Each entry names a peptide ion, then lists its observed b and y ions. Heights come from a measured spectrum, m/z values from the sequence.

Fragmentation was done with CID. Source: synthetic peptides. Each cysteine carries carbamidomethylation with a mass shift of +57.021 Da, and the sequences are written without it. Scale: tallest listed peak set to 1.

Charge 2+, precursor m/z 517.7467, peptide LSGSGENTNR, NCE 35
175.119:0.030(y1) 201.123:0.220(b2) 258.145:0.010(b3)
289.162:0.040(y2) 317.151:0.040(y5(2+)) 345.177:0.130(b4)
345.662:0.050(y6(2+)) 390.210:0.140(y3) 402.198:0.050(b5)
417.689:0.340(y8(2+)) 461.205:0.420(y9(2+)) 504.252:0.310(y4)
531.241:0.060(b6) 633.295:0.190(y5) 645.284:0.050(b7)
690.317:0.560(y6) 746.332:0.020(b8) 777.349:0.220(y7)
834.370:1.000(y8) 921.402:0.220(y9)

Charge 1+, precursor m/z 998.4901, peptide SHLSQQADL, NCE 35
338.182:0.140(b3) 425.214:0.070(b4) 446.225:0.040(y4)
553.273:0.200(b5) 574.283:0.050(y5) 661.315:0.100(y6)
681.331:0.500(b6) 752.369:0.620(b7) 774.399:0.150(y7)
867.396:1.000(b8) 911.458:0.030(y8)

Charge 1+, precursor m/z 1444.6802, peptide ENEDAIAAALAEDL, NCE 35
559.199:0.020(b5) 560.293:0.010(y5) 631.330:0.030(y6)
672.284:0.040(b6) 702.367:0.070(y7) 743.321:0.120(b7)
773.404:0.220(y8) 814.358:0.290(b8) 885.395:0.720(b9)
886.488:0.090(y9) 957.525:0.040(y10) 998.479:0.850(b10)
1069.516:0.820(b11) 1072.552:0.010(y11) 1198.559:1.000(b12)
1201.595:0.030(y12) 1313.586:0.950(b13) 1315.638:0.040(y13)

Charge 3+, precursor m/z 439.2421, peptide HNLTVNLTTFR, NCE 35
175.119:0.022(y1) 233.624:0.044(b4(2+)) 262.645:0.089(y4(2+))
283.158:0.067(b5(2+)) 319.187:0.089(y5(2+)) 322.187:0.111(y2)
340.180:0.111(b6(2+)) 376.208:0.378(y6(2+)) 396.722:0.689(b7(2+))
423.235:0.600(y3) 425.743:0.111(y7(2+)) 447.246:0.200(b8(2+))
466.241:0.133(b4) 476.267:0.022(y8(2+)) 497.769:0.044(b9(2+))
524.283:1.000(y4) 565.309:0.378(b5) 571.304:0.022(b10(2+))
637.367:0.133(y5) 679.352:0.444(b6) 751.410:0.089(y6)
792.436:0.111(b7)

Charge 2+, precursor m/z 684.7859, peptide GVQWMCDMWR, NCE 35
285.156:0.180(b3) 361.198:0.190(y2) 449.672:0.060(y6(2+))
471.235:0.170(b4) 492.239:0.090(y3) 542.712:0.020(y7(2+))
602.276:0.240(b5) 607.266:1.000(y4) 656.275:0.090(y9(2+))
762.306:0.100(b6) 767.296:0.550(y5) 877.333:0.050(b7)
898.337:0.540(y6) 1008.374:0.200(b8) 1084.416:0.720(y7)
1194.453:0.150(b9) 1212.475:0.050(y8)

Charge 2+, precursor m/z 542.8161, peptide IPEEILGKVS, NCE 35
205.118:0.040(y2) 211.144:0.040(b2) 333.213:0.010(y3)
340.187:0.040(b3) 390.235:0.110(y4) 437.748:0.020(y8(2+))
440.761:0.090(b8(2+)) 469.229:0.100(b4) 486.274:1.000(y9(2+))
490.295:0.440(b9(2+)) 503.319:0.150(y5) 582.313:0.120(b5)
616.403:0.080(y6) 695.397:0.080(b6) 745.445:0.060(y7)
752.419:0.050(b7) 874.488:0.100(y8) 880.514:0.220(b8)
971.541:0.080(y9) 979.582:0.040(b9)

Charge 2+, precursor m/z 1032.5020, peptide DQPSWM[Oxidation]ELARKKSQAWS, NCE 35
578.257:0.047(y5) 679.830:0.023(b11(2+)) 706.352:0.140(y6)
725.877:0.023(y12(2+)) 743.877:0.047(b12(2+)) 818.917:0.047(y13(2+))
834.447:0.093(y7) 851.422:0.186(b14(2+)) 862.433:0.047(y14(2+))
886.941:0.302(b15(2+)) 890.335:0.070(b7) 910.959:0.535(y15(2+))
974.989:0.884(y16(2+)) 979.981:1.000(b16(2+)) 990.548:0.116(y8)
1003.419:0.047(b8) 1061.585:0.093(y9) 1174.669:0.093(y10)
1230.557:0.070(b10) 1303.712:0.047(y11) 1358.652:0.116(b11)
1450.747:0.047(y12) 1486.747:0.186(b12)

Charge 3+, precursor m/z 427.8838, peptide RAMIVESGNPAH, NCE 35
156.077:0.926(y1) 180.097:0.011(b3(2+)) 219.608:0.032(y4(2+))
227.114:0.074(y2) 228.146:0.042(b2) 236.639:0.032(b4(2+))
248.119:0.053(y5(2+)) 286.173:0.516(b5(2+)) 291.635:0.389(y6(2+))
324.167:0.316(y3) 350.694:0.695(b6(2+)) 356.156:0.432(y7(2+))
359.186:0.400(b3) 394.210:0.642(b7(2+)) 405.691:0.168(y8(2+))
438.210:0.295(y4) 462.233:0.021(y9(2+)) 472.270:1.000(b4)
479.742:0.179(b9(2+)) 495.231:0.705(y5) 527.753:0.126(y10(2+))
528.269:0.211(b10(2+)) 563.787:0.610(b11(2+)) 571.338:0.800(b5)
582.263:0.737(y6) 700.381:0.442(b6) 711.306:0.253(y7)
787.413:0.011(b7)

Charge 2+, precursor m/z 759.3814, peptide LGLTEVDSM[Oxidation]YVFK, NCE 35
284.197:0.040(b3) 294.181:0.190(y2) 385.245:0.060(b4)
393.250:0.080(y3) 514.287:0.120(b5) 556.313:0.160(y4)
567.263:0.020(y9(2+)) 613.356:0.160(b6) 617.787:0.110(y10(2+))
674.329:0.090(y11(2+)) 702.839:0.010(y12(2+)) 703.348:0.130(y5)
728.383:0.160(b7) 790.380:0.320(y6) 815.415:0.030(b8)
905.407:1.000(y7) 962.450:0.060(b9) 1004.476:0.780(y8)
1125.513:0.060(b10) 1133.518:0.430(y9) 1224.582:0.220(b11)
1234.566:0.310(y10) 1371.650:0.090(b12) 1404.672:0.010(y12)

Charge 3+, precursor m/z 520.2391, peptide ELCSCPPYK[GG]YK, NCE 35
243.134:0.020(b2) 276.661:0.010(y3(2+)) 310.176:0.030(y2)
358.192:0.030(y4(2+)) 403.165:0.010(b3) 406.719:0.040(y5(2+))
455.245:0.590(y6(2+)) 490.197:0.020(b4) 535.260:0.190(y7(2+))
552.314:0.030(y3) 578.776:1.000(y8(2+)) 625.271:0.070(b9(2+))
650.227:0.070(b5) 658.792:0.660(y9(2+)) 706.802:0.030(b10(2+))
715.377:0.020(y4) 812.430:0.030(y5) 909.483:0.070(y6)

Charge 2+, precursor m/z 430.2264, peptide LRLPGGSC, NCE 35
179.048:0.556(y1) 266.081:0.241(y2) 270.192:0.296(b2)
323.102:0.074(y3) 341.206:0.093(b7(2+)) 373.684:0.130(y7(2+))
380.123:0.093(y4) 383.277:1.000(b3) 477.176:0.852(y5)
480.329:0.074(b4) 537.351:0.148(b5) 590.260:0.407(y6)
594.372:0.352(b6) 681.404:0.889(b7) 746.361:0.037(y7)

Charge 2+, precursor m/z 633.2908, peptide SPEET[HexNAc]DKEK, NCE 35
276.155:0.080(y2) 314.135:0.180(b3) 404.250:1.000(y3)
412.206:0.070(y5(2+)) 443.177:0.240(b4) 476.727:0.550(y6(2+))
495.717:0.030(b7(2+)) 519.277:0.170(y4) 541.248:0.840(y7(2+))
560.238:0.050(b8(2+)) 589.775:0.480(y8(2+)) 747.304:0.090(b5)
823.404:0.390(y5) 862.331:0.400(b6) 952.447:0.350(y6)
990.426:0.050(b7) 1081.490:0.180(y7) 1119.469:0.220(b8)

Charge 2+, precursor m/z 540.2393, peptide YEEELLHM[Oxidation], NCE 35
166.053:0.020(y1) 265.144:0.420(y4(2+)) 293.113:0.550(b2)
303.112:0.220(y2) 394.186:0.040(y6(2+)) 416.196:0.220(y3)
422.156:0.130(b3) 458.708:0.020(y7(2+)) 529.280:0.220(y4)
551.198:0.050(b4) 658.323:0.240(y5) 664.282:0.090(b5)
777.367:0.150(b6) 787.365:1.000(y6) 914.425:0.080(b7)
916.408:0.060(y7)

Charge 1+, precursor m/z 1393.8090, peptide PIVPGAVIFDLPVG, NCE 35
535.324:0.010(b6) 634.392:0.050(b7) 747.476:0.080(b8)
760.424:0.010(y7) 894.545:0.090(b9) 1009.572:0.310(b10)
1084.604:0.270(y11) 1122.656:1.000(b11) 1183.672:0.060(y12)
1219.708:0.040(b12) 1318.777:0.320(b13)